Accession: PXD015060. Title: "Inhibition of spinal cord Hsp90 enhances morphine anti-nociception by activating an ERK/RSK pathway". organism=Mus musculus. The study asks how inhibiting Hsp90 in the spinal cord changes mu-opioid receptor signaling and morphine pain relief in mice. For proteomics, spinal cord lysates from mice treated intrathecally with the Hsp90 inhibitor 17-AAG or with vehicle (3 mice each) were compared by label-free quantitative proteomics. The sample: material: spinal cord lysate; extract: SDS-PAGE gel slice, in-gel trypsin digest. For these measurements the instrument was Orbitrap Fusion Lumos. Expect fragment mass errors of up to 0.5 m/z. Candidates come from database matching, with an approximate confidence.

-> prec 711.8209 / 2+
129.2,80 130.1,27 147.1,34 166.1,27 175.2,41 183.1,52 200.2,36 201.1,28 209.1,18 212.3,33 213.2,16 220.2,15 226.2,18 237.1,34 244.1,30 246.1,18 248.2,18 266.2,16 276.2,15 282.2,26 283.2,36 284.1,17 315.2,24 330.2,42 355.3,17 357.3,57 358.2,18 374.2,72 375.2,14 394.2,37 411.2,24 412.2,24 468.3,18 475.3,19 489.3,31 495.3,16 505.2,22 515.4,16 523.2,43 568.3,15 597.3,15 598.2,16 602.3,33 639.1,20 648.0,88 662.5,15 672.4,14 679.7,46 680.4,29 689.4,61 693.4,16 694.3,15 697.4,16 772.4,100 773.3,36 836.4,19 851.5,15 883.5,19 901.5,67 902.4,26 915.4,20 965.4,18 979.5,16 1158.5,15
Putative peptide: (pyro)-QAM(ox)KEM(ox)SIDQAR (confident)
Elemental formula: C56H95N17O22S2
Precursor mass error: -0.5 ppm
Matched intensity: 29%
Taxon: Mus musculus
Order not shown by the fragments: Q1-A2
Identified fragments:
175.2  y1
246.1  y2
374.2  y3
489.3  y4
602.3  y5
689.4  y6
836.4  y7
965.4  y8
183.1  b2
330.2  b3
411.2  b7²⁺
357.3  y3-NH3
672.4  y6-NH3
166.1  b2-NH3
358.2  y3-NH3 isotope
375.2  y3 isotope